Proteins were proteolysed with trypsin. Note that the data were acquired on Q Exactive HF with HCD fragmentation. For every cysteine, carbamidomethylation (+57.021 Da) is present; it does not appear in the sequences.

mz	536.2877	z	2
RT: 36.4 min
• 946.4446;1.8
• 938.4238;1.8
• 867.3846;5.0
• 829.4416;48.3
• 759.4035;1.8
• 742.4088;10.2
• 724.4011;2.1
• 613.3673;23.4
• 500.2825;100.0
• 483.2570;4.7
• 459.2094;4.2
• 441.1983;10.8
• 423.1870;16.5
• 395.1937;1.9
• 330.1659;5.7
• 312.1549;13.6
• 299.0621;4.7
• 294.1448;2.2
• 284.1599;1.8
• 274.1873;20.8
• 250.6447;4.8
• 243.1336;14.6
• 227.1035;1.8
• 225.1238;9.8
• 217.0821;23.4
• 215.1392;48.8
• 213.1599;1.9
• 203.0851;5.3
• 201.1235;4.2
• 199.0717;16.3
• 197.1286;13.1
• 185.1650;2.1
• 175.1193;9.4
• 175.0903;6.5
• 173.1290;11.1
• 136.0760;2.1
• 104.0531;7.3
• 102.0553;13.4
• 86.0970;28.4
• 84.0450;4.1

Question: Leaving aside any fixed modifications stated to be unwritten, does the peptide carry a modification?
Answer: No modifications to list.

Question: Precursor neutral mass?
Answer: With 1.00728 as the proton mass, (m/z − 1.00728) × 2 = 1070.561 Da.

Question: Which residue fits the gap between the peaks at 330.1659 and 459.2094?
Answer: Here the gap is 129.0435, a match for glutamate (E) with its residue mass of 129.0426.

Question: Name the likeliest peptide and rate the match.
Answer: ELSEIPEVR
Match confidence: near certain, 99%

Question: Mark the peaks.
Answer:
E-H2O immonium	84.05
L/I immonium	86.10
a1	102.06
int. LS-CO	173.13
y1	175.12
int. SE-H2O	199.07
int. LS	201.12
a2	215.14
int. SE	217.08
b2-H2O	225.12
int. PE	227.10
b2	243.13
y4++	250.64
y2	274.19
b3-H2O	312.15
b3	330.17
b4-H2O	441.20
b4	459.21
y4-NH3	483.26
y4	500.28
y5	613.37
y6-H2O	724.40
y6	742.41
y7	829.44

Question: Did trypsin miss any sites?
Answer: None.